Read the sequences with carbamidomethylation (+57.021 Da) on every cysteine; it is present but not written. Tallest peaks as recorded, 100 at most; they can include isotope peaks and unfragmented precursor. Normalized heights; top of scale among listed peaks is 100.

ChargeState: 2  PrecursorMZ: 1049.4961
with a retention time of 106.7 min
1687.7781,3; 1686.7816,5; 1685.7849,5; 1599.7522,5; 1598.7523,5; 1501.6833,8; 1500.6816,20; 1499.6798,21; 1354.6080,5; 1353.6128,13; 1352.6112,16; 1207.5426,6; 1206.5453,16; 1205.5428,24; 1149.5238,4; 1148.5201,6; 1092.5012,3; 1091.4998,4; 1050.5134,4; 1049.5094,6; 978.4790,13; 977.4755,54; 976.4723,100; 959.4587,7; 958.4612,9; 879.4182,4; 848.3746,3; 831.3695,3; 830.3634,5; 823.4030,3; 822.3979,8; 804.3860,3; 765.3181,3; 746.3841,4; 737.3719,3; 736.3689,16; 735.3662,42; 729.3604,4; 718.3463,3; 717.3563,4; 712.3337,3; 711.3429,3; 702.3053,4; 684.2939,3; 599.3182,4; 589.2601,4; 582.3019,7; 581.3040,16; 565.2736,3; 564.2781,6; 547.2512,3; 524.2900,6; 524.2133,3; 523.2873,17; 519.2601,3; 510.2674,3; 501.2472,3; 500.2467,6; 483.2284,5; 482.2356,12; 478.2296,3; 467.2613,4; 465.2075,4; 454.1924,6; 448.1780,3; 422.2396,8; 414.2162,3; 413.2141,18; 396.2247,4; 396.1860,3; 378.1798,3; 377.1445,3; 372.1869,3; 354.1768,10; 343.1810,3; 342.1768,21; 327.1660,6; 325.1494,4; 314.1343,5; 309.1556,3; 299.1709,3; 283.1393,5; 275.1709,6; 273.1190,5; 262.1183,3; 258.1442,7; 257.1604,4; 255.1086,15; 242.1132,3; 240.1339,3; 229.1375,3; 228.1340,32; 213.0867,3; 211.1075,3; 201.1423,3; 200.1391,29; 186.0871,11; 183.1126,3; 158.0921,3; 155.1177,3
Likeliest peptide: NINASVFFGGDPGSPDTFQK 99%
Chemical formula: C94H136N24O31
Cleavages seen: 16 of 19
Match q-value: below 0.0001
Protein: Peptide/opine/nickel uptake family ABC transporter, periplasmic substrate-binding protein (SPO2814, Q5LPN4)
Residues the ladder does not order: N1-I2, P15-D16, Q19-K20
Fragment ions:
* 275.1709 = y2
* 422.2396 = y3
* 523.2873 = y4
* 735.3662 = y6
* 822.3979 = y7
* 879.4182 = y8
* 976.4723 = y9
* 1091.4998 = y10
* 1148.5201 = y11
* 1205.5428 = y12
* 1352.6112 = y13
* 1499.6798 = y14
* 1598.7523 = y15
* 1685.7849 = y16
* 228.1340 = b2
* 342.1768 = b3
* 413.2141 = b4
* 500.2467 = b5
* 599.3182 = b6
* 746.3841 = b7
* 257.1604 = y2-H2O
* 258.1442 = y2-NH3
* 717.3563 = y6-H2O
* 718.3463 = y6-NH3
* 804.3860 = y7-H2O
* 958.4612 = y9-H2O
* 211.1075 = b2-NH3
* 325.1494 = b3-NH3
* 396.1860 = b4-NH3
* 482.2356 = b5-H2O
* 581.3040 = b6-H2O
* 729.3604 = b7-NH3
* 200.1391 = a2
* 158.0921 = int. NA-CO
* 186.0871 = int. NA
* 213.0867 = int. DP
* 242.1132 = int. PGS
* 255.1086 = int. NAS-H2O
* 262.1183 = int. FGG
* 273.1190 = int. NAS
* 299.1709 = int. INA
* 314.1343 = int. PDT
* 372.1869 = int. NASV
* 377.1445 = int. FGGD
* 454.1924 = int. PGSPD
* 589.2601 = int. PDTFQ
* 201.1423 = a2 13C
* 229.1375 = b2 13C
* 343.1810 = b3 13C
* 414.2162 = b4 13C
* 501.2472 = b5 13C
* 524.2900 = y4 13C
* 582.3019 = b6-H2O 13C
* 736.3689 = y6 13C
* 737.3719 = y6 13C2
* 823.4030 = y7 13C
* 959.4587 = y9-H2O 13C
* 977.4755 = y9 13C
* 978.4790 = y9 13C2
* 1092.5012 = y10 13C
* 1149.5238 = y11 13C
* 1206.5453 = y12 13C
* 1207.5426 = y12 13C2
* 1353.6128 = y13 13C
* 1354.6080 = y13 13C2
* 1500.6816 = y14 13C
* 1501.6833 = y14 13C2
* 1599.7522 = y15 13C
* 1686.7816 = y16 13C
* 1687.7781 = y16 13C2

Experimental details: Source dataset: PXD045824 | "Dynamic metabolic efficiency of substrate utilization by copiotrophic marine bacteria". Species listed for the study: Alteromonas macleodii and Ruegeria pomeroyi DSS-3. Sample conditions: strain: DSS-3; material: cells; medium: glucose + acetate. The enzyme used for digestion was trypsin. MS/MS acquired on Orbitrap Fusion.